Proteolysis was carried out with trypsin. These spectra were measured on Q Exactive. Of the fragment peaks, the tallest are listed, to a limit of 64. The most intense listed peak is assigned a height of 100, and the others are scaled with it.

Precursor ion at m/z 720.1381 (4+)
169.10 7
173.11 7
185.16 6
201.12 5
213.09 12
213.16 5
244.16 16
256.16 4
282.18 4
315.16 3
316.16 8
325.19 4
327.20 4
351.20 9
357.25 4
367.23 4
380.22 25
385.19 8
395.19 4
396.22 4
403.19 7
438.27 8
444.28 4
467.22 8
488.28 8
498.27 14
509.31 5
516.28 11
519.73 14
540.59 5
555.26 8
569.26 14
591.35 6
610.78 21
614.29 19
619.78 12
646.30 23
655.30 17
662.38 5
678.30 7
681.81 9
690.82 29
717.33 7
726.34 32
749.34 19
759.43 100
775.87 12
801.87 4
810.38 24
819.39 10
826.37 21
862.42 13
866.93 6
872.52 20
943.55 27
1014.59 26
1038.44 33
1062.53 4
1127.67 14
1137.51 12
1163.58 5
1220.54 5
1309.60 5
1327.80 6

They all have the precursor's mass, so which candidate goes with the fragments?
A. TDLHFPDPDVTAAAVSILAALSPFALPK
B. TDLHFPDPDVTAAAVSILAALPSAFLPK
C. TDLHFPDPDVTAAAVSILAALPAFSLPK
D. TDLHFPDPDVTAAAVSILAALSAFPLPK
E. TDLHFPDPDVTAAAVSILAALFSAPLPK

C, namely TDLHFPDPDVTAAAVSILAALPAFSLPK.

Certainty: almost certain
Peak assignments: internal-PA (169.10) | internal-VT (201.12) | internal-PD (213.09) | y2 (244.16) | internal-LAA (256.16) | internal-ALP (282.18) | internal-TAAA (315.16) | internal-PAF (316.16) | y3 (357.25) | y7 2+ (380.22) | internal-PAFS (403.19) | y4 (444.28) | b4 (467.22) | internal-PAFSL (516.28) | b9 2+ (519.73) | b10 2+ (569.26) | y5 (591.35) | b11-H2O 2+ (610.78) | b5 (614.29) | b11 2+ (619.78) | b12-H2O 2+ (646.30) | b12 2+ (655.30) | y6 (662.38) | b13-H2O 2+ (681.81) | b13 2+ (690.82) | b14-H2O 2+ (717.33) | b14 2+ (726.34) | y7 (759.43) | b15 2+ (775.87) | b16-H2O 2+ (810.38) | b16 2+ (819.39) | b7 (826.37) | b17-H2O 2+ (866.93) | y8 (872.52) | y9 (943.55) | y10 (1014.59) | b9 (1038.44) | y11 (1127.67) | b10 (1137.51) | b11-H2O (1220.54) | b12 (1309.60) | y13 (1327.80)